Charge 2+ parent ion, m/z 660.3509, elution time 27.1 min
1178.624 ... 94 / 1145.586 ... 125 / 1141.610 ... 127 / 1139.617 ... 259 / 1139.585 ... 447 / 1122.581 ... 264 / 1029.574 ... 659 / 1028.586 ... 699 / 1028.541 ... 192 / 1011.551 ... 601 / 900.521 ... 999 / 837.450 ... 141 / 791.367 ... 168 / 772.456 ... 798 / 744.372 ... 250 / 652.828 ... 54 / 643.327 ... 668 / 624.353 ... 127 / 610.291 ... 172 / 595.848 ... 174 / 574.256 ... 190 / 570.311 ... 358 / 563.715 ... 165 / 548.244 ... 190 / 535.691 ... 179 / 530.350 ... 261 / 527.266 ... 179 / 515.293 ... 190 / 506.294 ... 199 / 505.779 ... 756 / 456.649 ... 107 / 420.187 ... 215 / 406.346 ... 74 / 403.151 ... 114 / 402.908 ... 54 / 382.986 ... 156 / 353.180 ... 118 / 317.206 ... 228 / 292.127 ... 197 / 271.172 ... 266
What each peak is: {"271.172": "y2-NH3", "292.127": "b2", "420.187": "b3", "505.779": "y8-H2O++", "548.244": "b4", "570.311": "y9-NH3++", "643.327": "b5-H2O", "772.456": "y6", "900.521": "y7", "1011.551": "y8-NH3", "1028.586": "y8", "1139.617": "y9-NH3", "1145.586": "b9"}
ID: YQQQLEEILR (confidence 0.90)
Chemical formula: C58H94N16O19 | Error: -0.7 ppm | Intensity explained: 55% | Backbone bonds with an ion: 4 of 9 | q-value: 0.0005 | Observed mass: 1318.687 Da

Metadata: Organism: Nicotiana benthamiana. Sample conditions: material: leaf; treatment: TurboID-EYFP-p14 (bait); extract: streptavidin enrichment of biotinylated proteins; dose: 200 µM biotin; time: 40 h post-infiltration plus 6 h biotin; method: timsTOF Pro 2, DDA. Enzymatic digestion was performed using trypsin.